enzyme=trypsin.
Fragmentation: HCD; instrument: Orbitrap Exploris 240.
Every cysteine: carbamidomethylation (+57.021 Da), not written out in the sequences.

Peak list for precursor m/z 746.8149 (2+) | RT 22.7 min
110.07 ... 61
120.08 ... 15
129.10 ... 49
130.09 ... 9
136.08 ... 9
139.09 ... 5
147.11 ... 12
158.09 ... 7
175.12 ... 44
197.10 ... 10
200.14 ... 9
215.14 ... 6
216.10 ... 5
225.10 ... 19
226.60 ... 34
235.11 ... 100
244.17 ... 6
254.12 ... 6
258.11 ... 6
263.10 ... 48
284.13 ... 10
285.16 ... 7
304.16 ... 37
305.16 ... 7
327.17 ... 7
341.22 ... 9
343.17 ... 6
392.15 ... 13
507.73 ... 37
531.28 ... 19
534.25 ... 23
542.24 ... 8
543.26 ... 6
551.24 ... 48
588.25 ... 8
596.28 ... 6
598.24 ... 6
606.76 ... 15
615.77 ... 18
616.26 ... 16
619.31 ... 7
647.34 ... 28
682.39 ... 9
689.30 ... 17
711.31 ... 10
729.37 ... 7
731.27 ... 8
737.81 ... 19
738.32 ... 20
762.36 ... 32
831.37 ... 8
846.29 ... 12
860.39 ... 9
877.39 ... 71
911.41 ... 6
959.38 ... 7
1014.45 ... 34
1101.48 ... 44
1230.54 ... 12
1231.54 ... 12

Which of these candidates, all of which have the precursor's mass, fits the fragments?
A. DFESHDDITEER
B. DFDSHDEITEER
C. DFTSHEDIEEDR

Final answer: A, DFESHDDITEER.

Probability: 99%
Assigned peaks: [(175.12, "y1 +R"), (304.16, "y2 +E"), (534.25, "y4 +TE"), (647.34, "y5 +I"), (762.36, "y6 +D"), (877.39, "y7 +D"), (1014.45, "y8 +H"), (507.73, "y8 2+"), (1101.48, "y9 +S"), (551.24, "y9 2+"), (1230.54, "y10 +E"), (615.77, "y10 2+"), (689.30, "y11 2+ +F"), (263.10, "b2 +DF"), (392.15, "b3 +E"), (731.27, "b6 +SHD"), (846.29, "b7 +D"), (959.38, "b8 +I"), (158.09, "y1-NH3"), (542.24, "y9-H2O 2+"), (606.76, "y10-H2O 2+"), (235.11, "a2"), (737.81, "prec-H2O 2+"), (197.10, "internal SH-CO"), (215.14, "internal IT"), (225.10, "internal SH"), (110.07, "H immonium"), (120.08, "F immonium"), (738.32, "prec-H2O 2+ isotope"), (1231.54, "y10 isotope")]